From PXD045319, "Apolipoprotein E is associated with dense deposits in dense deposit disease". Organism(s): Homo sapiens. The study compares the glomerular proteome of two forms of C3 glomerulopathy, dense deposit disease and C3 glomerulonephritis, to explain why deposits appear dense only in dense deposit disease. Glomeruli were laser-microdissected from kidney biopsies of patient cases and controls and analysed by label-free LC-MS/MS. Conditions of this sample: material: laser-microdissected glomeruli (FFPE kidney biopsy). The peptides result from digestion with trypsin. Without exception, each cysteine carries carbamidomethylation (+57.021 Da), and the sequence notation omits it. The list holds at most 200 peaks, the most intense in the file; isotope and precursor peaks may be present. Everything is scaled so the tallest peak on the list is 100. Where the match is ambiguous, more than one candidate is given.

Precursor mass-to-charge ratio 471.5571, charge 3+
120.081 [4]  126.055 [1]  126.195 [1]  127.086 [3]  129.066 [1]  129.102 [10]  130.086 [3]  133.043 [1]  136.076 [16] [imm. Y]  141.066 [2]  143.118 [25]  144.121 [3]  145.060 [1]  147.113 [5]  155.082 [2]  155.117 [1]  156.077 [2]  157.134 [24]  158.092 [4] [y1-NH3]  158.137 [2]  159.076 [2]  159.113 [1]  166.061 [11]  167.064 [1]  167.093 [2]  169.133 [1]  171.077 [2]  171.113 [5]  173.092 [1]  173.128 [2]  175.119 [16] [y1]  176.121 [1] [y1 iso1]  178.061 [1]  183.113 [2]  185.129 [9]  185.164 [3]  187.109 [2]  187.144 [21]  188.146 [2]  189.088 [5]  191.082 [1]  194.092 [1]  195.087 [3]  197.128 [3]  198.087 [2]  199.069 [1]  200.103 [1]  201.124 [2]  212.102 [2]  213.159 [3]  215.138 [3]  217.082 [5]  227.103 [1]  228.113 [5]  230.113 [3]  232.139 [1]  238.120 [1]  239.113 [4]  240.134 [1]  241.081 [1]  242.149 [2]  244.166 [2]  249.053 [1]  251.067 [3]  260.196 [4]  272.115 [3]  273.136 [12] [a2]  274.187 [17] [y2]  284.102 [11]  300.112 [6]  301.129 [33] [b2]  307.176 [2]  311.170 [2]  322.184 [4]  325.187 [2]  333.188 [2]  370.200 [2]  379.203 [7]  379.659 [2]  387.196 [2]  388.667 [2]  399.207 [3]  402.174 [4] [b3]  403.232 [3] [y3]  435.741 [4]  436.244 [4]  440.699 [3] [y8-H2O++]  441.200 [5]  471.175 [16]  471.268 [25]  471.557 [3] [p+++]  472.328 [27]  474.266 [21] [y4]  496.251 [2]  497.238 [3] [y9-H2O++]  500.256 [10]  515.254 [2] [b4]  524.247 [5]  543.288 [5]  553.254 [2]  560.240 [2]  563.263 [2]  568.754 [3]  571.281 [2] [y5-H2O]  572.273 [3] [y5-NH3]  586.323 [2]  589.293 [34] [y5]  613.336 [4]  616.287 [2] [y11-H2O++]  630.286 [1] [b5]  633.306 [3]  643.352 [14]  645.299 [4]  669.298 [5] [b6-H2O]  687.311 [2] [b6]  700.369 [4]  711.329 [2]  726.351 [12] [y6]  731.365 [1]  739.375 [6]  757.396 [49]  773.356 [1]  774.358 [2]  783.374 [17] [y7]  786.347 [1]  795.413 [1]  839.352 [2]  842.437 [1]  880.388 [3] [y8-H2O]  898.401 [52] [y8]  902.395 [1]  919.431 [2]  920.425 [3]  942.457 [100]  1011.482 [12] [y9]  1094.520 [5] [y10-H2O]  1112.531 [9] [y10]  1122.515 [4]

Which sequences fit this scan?
YHTIN[+0.9840]GHN[+0.9840]AEVR
Chance of being right: 0.99

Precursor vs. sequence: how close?
The calculated value is m/z 471.5566, and the resulting error is +1.0 ppm.

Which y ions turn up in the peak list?
y1, y2, y3, y4, y5, y6, y7, y8, y9 and y10.

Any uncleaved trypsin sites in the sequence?
No, none.

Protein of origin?
Heterogeneous nuclear ribonucleoproteins A2/B1 (HNRNPA2B1, P22626), residues 174 to 185.